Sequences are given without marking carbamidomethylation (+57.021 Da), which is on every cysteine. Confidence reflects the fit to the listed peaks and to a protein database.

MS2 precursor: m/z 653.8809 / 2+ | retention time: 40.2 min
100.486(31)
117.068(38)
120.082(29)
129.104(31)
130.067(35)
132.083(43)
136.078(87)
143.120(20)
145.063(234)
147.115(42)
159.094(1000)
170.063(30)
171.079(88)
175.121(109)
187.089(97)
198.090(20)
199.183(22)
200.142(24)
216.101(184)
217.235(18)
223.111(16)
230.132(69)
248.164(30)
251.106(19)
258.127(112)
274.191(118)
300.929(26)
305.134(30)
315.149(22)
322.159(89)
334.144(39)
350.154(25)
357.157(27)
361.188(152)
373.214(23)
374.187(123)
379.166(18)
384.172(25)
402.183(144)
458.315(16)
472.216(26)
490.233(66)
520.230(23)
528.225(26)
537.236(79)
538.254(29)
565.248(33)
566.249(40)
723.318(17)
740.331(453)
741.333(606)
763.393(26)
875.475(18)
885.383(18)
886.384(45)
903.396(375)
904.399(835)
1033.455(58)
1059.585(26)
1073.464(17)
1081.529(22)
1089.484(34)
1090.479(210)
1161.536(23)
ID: ILFSREELATK
P(correct): 0.90
Formula: C59H99N15O18
Precursor mass error: +13.8 ppm
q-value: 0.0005
Organism: Carnobacterium divergens
Order not fixed by the main ion series: I1-E7, L8-A9
Ions assigned: 120.082 -> imm F, 147.115 -> y(1), 199.183 -> a(2), 248.164 -> y(2), 875.475 -> b(7), 1059.585 -> b(9)

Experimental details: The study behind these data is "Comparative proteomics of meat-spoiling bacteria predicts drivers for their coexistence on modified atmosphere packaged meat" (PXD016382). The sample: material: bacterial cells; medium: meat simulation medium; time: exponential growth phase. The protease used was trypsin. Instrument and fragmentation method: Q Exactive HF-X, HCD.